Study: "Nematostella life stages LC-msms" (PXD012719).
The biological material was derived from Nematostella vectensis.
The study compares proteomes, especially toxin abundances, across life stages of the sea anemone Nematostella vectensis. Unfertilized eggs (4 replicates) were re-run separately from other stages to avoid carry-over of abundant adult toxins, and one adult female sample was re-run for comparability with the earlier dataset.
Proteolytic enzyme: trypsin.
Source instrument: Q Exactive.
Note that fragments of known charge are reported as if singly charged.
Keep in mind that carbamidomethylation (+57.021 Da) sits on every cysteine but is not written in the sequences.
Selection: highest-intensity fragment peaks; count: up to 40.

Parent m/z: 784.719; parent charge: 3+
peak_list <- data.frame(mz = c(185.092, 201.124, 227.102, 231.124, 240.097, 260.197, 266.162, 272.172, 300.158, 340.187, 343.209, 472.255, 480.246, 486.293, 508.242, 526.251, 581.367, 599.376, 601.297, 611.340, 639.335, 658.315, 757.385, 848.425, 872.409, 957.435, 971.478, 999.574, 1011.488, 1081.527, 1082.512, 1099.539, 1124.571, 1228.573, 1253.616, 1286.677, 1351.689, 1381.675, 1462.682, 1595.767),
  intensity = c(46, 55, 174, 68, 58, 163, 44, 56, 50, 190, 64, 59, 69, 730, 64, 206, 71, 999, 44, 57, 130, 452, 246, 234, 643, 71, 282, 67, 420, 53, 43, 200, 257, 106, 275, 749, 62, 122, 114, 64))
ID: KHPDADALYLEQVDVGEEAPR
Confidence: 99%
PTMs: none
Monoisotopic mass: 2351.1394 Da
Backbone bonds with an ion: 13 of 20
Source protein: Tyrosine--tRNA ligase (NEMVEDRAFT_v1g217910, A7SV20)
Organism: Nematostella vectensis
Residues whose order the peaks leave open: K1-H2, P3-L8, P20-R21
Peak labels:
* 272.172 = y2
* 343.209 = y3
* 472.255 = y4
* 601.297 = y5
* 658.315 = y6
* 757.385 = y7
* 872.409 = y8
* 971.478 = y9
* 1099.539 = y10
* 1228.573 = y11
* 266.162 = b2
* 848.425 = b8
* 1011.488 = b9
* 1124.571 = b10
* 1253.616 = b11
* 1381.675 = b12
* 1595.767 = b14
* 1081.527 = y10-H2O
* 1082.512 = y10-NH3
* 300.158 = int. DAL